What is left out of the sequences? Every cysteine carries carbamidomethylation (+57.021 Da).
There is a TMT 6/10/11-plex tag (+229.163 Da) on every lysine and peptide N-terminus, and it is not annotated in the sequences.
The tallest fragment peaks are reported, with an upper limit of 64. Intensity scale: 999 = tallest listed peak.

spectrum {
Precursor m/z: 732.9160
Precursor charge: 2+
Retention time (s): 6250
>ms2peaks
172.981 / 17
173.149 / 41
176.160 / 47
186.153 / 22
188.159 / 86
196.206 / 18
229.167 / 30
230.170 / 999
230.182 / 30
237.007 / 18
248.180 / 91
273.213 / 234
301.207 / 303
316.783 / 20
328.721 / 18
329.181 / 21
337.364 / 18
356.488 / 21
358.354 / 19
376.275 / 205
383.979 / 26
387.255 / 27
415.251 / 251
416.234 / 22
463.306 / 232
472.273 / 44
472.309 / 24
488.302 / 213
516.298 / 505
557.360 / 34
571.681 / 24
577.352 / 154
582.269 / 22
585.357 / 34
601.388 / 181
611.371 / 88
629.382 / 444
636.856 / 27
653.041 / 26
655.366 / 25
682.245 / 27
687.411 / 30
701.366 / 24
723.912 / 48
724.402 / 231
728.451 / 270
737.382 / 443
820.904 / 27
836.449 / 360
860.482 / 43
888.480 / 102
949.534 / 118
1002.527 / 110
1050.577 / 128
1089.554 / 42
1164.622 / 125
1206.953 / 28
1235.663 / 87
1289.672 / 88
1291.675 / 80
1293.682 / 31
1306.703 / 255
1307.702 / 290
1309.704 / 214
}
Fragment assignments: 376.28: y1+, 463.31: y2+, 577.35: y3+, 737.38: y4+, 836.45: y5+, 949.53: y6+, 1050.58: y7+, 1164.62: y8+, 301.21: b1+, 415.25: b2+, 516.30: b3+, 629.38: b4+, 728.45: b5+, 888.48: b6+, 1002.53: b7+, 1089.55: b8+, 611.37: b4-H2O+, 273.21: a1+, 387.26: a2+, 488.30: a3+, 601.39: a4+, 860.48: a6+, 723.91: p-H2O++, 724.40: p-NH3++, 329.18: internal NTI, 230.17: intact tag
Possible peptides:
- ANTIVCNSK (almost certain, 99%)
Mods: only the fixed ones; Theoretical neutral mass: 1463.8172 Da; Explained intensity: 75%; Bonds covered: 8 of 8; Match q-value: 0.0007; Organism: Homo sapiens; Measured neutral mass: 1463.817 Da; Specificity: one end was not made by the enzyme; Order not fixed by the main ion series: none

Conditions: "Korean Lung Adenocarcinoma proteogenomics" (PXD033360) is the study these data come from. Sampled organism(s): Homo sapiens. Sample details: material: lung tissue; clinical group: never-smoker lung adenocarcinoma without EGFR or ALK alteration; extract: tryptic peptides, high-pH reversed-phase fraction, global proteome; fraction: 7. Protease: trypsin. For these measurements the instrument was Q Exactive and fragmentation was done by HCD.